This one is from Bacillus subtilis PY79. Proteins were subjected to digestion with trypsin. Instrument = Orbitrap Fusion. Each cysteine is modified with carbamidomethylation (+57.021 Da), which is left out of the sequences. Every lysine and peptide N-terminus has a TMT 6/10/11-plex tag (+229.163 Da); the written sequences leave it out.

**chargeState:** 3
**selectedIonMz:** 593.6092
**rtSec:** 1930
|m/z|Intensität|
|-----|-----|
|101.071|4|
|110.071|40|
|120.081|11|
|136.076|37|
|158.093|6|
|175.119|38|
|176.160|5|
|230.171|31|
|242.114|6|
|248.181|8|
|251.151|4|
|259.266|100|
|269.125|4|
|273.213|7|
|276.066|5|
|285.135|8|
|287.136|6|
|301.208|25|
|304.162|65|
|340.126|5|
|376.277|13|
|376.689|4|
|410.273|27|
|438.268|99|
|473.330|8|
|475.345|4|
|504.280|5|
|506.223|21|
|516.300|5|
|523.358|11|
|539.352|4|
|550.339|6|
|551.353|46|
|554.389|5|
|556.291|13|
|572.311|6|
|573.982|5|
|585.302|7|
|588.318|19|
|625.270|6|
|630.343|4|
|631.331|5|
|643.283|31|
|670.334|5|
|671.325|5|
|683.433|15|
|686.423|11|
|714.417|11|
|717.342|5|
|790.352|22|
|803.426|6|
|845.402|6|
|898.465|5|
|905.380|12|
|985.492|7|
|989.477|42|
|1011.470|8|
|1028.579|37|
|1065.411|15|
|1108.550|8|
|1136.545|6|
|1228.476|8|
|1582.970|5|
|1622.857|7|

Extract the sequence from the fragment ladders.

The precursor sits at m/z 593.6092 with charge 3+, so the neutral mass is 1777.806 Da.

y ions, from the C-terminus, starting at water plus a proton (19.018):
y1 175.119: +156.101 = R
y2 304.162: +129.043 = E
y4 506.223: +202.061 = a mass that would fit A + M, or D + S
y5 643.283: +137.060 = H
y6 790.352: +147.069 = F
y7 905.380: +115.028 = D
y8 1065.411: +160.031 = C(+57.02)
y9 1228.476: +163.065 = Y
From: last y ion; to: whole peptide (MH+); difference: 550.34 = residues not identified by this step

The b ladder begins at 1.007 (a proton) and is read from the N-terminus:
b1 301.208: +300.201 = A with the terminal +229.16
b2 438.268: +137.060 = H
b3 551.353: +113.085 = L/I
b4 714.417: +163.064 = Y
b6 989.477: +275.060 = a mass that would fit C(+57.02) + D
b7 1136.545: +147.068 = F

Reading, N- to C-terminus: AHLYCDFH[202.061 Da]ER (unresolved stretches are given as masses). Mass does not tell L from I, so L stands for either.

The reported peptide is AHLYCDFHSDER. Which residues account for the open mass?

SD accounts for the 202.061 gap (calc. 202.059).
The peptide's calculated mass is 1777.805 Da.

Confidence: almost certain, 99%
Labelled peaks: 175.12 (y1), 304.16 (y2), 506.22 (y4), 643.28 (y5), 790.35 (y6), 905.38 (y7), 1065.41 (y8), 1228.48 (y9), 301.21 (b1), 438.27 (b2), 551.35 (b3), 714.42 (b4), 989.48 (b6), 1136.55 (b7), 158.09 (y1-NH3), 287.14 (y2-NH3), 625.27 (y5-H2O), 273.21 (a1), 410.27 (a2), 523.36 (a3), 686.42 (a4), 1108.55 (a7), 251.15 (internal HL), 276.07 (internal CD), 285.14 (internal FH), 340.13 (internal HSD), 110.07 (imm. H), 120.08 (imm. F), 136.08 (imm. Y), 230.17 (cleaved tag)